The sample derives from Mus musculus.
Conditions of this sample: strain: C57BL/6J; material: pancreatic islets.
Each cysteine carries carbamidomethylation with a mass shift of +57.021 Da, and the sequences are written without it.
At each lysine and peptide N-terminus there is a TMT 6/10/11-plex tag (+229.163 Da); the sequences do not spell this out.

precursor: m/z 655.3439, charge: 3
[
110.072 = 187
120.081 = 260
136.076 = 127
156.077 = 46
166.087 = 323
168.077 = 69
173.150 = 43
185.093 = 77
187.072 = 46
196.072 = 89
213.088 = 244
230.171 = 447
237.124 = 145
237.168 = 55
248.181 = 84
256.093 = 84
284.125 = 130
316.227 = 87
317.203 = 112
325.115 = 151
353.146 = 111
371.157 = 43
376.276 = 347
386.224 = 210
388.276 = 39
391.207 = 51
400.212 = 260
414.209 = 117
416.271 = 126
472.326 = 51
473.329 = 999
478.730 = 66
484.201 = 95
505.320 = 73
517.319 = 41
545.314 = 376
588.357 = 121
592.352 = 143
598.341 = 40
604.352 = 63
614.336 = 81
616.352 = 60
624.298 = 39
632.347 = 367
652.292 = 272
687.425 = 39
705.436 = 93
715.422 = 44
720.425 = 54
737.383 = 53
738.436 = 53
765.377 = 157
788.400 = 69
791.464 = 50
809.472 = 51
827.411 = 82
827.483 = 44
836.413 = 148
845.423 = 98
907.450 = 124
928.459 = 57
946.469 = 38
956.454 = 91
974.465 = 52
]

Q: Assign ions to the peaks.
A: y2+ = 473.329 | whole tag = 230.171 | y1+ = 376.276 | b4+ = 652.292 | b2-H3PO4+ = 386.224 | b5+ = 765.377 | b6+ = 836.413 | int(APD) = 284.125 | b7+ = 907.450 | y3+ = 588.357 | b1+ = 317.203 | b2+ = 484.201 | y2++ = 237.168 | b6-H3PO4+ = 738.436 | a5+ = 737.383 | b7-H3PO4+ = 809.472 | y6-H2O+ = 827.483 | int(PDAS) = 371.157 | a4+ = 624.298 | y4+ = 687.425

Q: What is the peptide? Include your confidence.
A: SS[Phospho]PALAAPDASVDPK - 98%

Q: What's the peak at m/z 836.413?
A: That peak, m/z 836.413, is b6+: the first 6 residues (SSPALA), charge 1+.

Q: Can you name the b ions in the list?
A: b1, b2, b4, b5, b6 and b7.

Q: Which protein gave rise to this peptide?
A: AT-rich interactive domain-containing protein 1B (Arid1b, E9Q4N7), residues 1818 to 1832.

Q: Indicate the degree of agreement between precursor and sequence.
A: Computed m/z 655.3429, giving +1.5 ppm error.